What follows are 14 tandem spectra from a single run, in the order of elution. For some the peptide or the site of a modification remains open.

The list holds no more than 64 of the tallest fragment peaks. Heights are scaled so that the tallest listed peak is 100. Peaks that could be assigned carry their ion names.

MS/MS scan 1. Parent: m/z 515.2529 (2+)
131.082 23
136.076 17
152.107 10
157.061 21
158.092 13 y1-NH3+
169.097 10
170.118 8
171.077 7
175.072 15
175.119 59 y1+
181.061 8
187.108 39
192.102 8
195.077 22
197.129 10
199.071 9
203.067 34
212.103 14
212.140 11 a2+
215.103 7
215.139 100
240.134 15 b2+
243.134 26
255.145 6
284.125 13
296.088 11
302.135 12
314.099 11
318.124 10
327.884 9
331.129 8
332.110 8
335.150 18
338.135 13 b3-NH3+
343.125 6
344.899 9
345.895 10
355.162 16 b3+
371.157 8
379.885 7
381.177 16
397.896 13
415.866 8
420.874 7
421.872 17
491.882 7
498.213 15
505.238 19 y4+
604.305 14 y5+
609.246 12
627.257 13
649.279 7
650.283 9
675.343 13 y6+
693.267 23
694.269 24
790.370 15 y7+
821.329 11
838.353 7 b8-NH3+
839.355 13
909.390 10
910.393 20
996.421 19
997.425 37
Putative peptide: [Delta:H(2)C(2)]-VNDAVTNDR
Probability correct: 0.85
Lower-ranked matches: other (0.15)

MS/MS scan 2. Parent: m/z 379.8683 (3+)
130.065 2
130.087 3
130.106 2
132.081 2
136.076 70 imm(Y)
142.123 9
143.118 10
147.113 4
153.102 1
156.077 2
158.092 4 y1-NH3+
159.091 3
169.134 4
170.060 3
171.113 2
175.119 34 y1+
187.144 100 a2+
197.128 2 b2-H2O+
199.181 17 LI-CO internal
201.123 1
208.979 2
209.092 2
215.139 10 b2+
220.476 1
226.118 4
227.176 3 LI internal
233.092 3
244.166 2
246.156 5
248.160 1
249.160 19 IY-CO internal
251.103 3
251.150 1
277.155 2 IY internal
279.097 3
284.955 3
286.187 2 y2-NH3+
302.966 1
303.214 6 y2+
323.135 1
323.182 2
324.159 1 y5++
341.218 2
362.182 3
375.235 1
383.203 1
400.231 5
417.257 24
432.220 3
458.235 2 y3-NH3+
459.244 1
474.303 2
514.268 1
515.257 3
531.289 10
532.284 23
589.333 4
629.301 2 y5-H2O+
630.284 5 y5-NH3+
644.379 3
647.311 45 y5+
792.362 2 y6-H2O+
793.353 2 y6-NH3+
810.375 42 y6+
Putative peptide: TLIYGDD[Carbamidomethyl]KR
Probability correct: 0.35
Lower-ranked matches: TLIYGD[Carbamidomethyl]DKR (0.35); other (0.30)
The fragments leave the site open.

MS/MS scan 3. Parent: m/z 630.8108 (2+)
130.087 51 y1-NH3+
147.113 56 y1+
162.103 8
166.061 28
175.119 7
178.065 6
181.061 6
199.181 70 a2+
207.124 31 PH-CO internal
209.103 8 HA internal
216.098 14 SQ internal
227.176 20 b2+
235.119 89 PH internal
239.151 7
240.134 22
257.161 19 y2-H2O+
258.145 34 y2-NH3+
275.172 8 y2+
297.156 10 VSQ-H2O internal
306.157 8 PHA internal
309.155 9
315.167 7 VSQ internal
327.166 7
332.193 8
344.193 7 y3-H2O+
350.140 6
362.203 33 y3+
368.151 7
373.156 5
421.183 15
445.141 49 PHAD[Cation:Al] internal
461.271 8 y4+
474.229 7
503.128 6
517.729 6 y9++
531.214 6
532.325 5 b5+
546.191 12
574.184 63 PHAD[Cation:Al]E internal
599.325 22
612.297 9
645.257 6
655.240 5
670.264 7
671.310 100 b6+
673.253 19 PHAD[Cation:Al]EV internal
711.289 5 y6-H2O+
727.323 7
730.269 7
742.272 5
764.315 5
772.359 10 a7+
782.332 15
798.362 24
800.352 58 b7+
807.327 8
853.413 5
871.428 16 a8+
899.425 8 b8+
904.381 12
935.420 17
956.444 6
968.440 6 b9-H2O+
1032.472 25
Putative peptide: LLPHADEVSQK and an aluminium ion in place of three protons (+23.958 Da), position not fixed by the fragments
Probability correct: 0.90

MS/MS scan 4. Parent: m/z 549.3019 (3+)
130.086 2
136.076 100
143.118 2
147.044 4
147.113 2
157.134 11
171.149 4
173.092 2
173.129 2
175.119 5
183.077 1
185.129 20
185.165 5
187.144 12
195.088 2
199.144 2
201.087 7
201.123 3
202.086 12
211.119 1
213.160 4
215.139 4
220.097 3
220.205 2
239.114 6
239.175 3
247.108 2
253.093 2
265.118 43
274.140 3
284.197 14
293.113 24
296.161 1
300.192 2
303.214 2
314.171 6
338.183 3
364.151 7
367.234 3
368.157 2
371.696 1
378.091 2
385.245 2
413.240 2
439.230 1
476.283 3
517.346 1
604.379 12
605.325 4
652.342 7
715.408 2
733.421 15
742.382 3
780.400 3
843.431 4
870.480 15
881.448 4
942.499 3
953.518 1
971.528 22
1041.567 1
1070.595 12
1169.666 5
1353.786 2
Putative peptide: no confident match

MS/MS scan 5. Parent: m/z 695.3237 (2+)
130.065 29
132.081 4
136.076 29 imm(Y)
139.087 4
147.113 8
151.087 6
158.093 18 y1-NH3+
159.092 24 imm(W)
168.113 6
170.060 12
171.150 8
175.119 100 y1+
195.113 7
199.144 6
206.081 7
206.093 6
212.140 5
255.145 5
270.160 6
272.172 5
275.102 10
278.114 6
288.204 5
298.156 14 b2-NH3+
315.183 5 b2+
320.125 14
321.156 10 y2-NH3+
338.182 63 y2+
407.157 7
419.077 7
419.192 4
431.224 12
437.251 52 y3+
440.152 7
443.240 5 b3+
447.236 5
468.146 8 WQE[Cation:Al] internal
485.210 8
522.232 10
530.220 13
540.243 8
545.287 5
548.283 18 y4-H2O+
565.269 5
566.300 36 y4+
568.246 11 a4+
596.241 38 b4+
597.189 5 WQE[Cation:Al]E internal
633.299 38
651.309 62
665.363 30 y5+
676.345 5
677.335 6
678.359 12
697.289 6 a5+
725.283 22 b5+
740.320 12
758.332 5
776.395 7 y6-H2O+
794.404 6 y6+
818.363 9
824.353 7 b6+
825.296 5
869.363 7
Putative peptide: KWQEEVEVYR with an aluminium ion in place of three protons (+23.958 Da); the site is not settled
Probability correct: 0.90

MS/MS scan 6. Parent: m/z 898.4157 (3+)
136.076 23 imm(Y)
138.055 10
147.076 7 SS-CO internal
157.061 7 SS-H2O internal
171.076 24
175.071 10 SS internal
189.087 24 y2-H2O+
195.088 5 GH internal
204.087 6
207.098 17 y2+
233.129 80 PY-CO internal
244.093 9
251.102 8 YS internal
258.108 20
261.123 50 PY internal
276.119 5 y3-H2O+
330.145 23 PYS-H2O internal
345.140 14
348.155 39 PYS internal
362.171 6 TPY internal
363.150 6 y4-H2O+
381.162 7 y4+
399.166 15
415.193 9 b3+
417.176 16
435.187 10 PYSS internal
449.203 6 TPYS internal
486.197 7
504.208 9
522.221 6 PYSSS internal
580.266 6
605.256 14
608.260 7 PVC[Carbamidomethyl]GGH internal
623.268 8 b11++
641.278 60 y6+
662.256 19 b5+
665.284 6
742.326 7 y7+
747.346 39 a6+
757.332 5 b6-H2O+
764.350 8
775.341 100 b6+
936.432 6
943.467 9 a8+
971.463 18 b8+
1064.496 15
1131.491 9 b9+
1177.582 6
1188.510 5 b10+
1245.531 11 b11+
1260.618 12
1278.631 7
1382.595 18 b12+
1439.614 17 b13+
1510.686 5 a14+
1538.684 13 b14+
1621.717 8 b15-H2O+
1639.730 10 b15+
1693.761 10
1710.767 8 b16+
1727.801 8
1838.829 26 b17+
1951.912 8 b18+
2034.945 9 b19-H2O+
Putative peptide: REEC[Carbamidomethyl]SIPVC[Carbamidomethyl]GGHGVTAQLTPYSSST
Probability correct: 0.99

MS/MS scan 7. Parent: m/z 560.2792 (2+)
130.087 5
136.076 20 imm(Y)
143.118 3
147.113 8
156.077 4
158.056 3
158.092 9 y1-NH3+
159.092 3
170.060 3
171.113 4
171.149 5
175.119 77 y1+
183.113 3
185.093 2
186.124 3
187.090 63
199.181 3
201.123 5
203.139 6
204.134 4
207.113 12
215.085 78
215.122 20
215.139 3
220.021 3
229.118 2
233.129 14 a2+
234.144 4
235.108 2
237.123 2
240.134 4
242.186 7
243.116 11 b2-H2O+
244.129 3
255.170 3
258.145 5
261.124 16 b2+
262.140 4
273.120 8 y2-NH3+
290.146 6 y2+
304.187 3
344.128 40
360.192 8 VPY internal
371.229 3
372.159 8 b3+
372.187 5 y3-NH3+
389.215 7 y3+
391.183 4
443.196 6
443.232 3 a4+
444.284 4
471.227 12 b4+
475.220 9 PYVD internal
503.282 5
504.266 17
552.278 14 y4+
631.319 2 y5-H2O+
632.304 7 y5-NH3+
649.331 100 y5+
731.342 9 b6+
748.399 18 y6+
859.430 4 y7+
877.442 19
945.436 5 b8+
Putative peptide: M[Oxidation]LE[Dehydrated]VPYVDR
Probability correct: 0.35
Lower-ranked matches: other (0.65)

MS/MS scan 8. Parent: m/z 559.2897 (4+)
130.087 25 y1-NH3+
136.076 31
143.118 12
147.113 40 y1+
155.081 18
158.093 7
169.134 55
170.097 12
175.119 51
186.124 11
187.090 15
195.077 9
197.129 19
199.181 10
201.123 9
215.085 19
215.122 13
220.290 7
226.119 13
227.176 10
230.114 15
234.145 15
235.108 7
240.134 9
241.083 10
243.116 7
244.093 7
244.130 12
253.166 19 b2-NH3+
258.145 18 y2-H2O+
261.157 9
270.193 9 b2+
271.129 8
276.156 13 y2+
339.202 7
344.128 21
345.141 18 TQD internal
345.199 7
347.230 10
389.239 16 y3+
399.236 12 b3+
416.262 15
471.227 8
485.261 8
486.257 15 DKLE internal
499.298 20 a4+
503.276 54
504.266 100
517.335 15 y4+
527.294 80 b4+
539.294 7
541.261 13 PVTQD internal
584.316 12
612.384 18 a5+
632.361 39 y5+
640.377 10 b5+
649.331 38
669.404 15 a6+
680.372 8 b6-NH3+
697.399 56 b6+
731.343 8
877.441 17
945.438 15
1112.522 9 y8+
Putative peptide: LREQLGPVTQDFW[Dioxidation]DKLEK
Probability correct: 0.85
Lower-ranked matches: other (0.15)

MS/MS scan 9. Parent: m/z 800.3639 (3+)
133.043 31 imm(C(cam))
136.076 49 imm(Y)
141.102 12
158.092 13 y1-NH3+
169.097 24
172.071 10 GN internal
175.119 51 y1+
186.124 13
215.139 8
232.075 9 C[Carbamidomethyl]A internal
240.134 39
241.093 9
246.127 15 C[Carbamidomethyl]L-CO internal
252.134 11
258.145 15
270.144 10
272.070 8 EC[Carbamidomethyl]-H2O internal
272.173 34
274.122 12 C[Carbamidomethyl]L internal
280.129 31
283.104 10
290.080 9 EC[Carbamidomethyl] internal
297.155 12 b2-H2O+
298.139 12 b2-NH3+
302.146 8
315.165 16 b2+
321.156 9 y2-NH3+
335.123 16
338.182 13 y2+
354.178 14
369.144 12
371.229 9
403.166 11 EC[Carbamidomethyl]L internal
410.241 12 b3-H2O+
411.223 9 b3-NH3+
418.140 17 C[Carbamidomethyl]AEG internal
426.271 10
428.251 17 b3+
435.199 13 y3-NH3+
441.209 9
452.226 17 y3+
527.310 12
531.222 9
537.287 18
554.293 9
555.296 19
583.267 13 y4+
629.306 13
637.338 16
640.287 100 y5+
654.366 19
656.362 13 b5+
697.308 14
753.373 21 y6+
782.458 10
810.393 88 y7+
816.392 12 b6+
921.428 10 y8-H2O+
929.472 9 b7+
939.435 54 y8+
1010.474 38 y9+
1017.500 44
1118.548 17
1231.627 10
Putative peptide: [Carbamidomethyl]-EKLVEC[Carbamidomethyl]LEGNC[Carbamidomethyl]AEGLGMNYR
Probability correct: 0.70
Lower-ranked matches: other (0.30)

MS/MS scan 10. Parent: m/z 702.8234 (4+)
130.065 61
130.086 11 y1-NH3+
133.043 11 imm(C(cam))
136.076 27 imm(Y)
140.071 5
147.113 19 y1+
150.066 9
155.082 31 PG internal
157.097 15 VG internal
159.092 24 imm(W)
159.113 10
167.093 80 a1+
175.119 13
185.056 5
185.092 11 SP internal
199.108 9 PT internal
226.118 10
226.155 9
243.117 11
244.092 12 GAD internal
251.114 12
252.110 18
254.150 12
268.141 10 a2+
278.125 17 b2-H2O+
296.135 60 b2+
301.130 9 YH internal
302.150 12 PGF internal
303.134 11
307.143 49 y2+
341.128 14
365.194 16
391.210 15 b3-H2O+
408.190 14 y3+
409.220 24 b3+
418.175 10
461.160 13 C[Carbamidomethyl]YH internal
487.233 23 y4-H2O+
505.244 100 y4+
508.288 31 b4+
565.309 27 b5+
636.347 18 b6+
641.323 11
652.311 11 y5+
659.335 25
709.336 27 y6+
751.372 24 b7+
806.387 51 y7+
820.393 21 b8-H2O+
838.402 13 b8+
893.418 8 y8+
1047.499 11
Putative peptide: [Carbamidomethyl]-HTIVGADSVQC[Carbamidomethyl]YHFGWSPGFPTC[Carbamidomethyl]K
Probability correct: 0.65
Lower-ranked matches: H[Carbamidomethyl]TIVGADSVQC[Carbamidomethyl]YHFGWSPGFPTC[Carbamidomethyl]K (0.05); other (0.30)
The fragments leave the site open.

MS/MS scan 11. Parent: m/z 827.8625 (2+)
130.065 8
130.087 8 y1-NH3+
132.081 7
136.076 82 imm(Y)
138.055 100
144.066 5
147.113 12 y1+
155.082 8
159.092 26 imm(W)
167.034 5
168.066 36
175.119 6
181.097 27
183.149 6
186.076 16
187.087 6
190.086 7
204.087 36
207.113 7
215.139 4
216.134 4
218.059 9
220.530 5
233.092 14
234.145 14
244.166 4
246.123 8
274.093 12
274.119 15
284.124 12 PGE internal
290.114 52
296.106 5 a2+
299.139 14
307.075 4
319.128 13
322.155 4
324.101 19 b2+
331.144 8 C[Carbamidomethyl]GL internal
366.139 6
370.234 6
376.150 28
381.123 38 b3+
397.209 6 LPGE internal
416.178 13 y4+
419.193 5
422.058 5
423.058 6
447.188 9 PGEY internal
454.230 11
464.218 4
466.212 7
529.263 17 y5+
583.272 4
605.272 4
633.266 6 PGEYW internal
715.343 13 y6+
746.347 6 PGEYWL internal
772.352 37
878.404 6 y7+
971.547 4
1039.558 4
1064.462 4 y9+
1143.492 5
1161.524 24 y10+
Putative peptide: YC[Carbamidomethyl]GLPGEYWLGN[Ammonia-loss]DK
Probability correct: 0.70
Lower-ranked matches: other (0.30)

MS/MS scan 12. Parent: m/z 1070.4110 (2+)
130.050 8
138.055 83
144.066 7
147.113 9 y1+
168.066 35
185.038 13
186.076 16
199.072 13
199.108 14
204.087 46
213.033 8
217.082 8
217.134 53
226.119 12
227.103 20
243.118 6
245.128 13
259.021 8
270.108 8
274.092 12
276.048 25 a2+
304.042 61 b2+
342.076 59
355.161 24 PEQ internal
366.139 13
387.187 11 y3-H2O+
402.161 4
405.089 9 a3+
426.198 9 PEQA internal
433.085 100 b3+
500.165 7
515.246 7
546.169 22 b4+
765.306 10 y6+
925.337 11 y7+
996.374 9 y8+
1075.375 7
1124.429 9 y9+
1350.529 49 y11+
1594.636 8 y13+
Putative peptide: C[Pyro-carbamidomethyl]C[Carbamidomethyl]ELPFPEQAC[Carbamidomethyl]C[Carbamidomethyl]AEEEK
Probability correct: 0.90

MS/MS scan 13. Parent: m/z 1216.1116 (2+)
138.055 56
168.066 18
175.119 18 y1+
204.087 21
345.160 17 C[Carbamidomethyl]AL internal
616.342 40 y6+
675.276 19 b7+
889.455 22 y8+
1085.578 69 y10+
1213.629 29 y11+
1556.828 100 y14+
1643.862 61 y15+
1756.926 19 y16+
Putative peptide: ADGSC[Carbamidomethyl]ALLSPFVQPVC[Carbamidomethyl]LPSSAVR
Probability correct: 0.90

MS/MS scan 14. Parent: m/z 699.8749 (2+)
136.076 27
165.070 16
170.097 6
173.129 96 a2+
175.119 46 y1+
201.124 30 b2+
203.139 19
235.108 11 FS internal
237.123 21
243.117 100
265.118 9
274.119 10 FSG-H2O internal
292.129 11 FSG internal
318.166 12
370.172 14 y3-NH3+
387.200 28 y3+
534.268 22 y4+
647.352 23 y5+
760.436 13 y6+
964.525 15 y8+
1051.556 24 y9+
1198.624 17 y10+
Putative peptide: SIFSGFLLFPDR
Probability correct: 0.99

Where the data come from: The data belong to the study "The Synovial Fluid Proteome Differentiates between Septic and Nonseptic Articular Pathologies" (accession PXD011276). Source organism: Equus caballus. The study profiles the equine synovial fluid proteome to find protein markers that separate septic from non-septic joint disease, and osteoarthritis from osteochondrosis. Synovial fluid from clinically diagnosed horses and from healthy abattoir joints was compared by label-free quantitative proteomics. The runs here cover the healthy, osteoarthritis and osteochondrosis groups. Sample details: material: synovial fluid; health: osteoarthritis; extract: ProteoMiner low-abundance protein enrichment, on-bead tryptic digest. Proteins were subjected to digestion with trypsin. MS used: Q Exactive.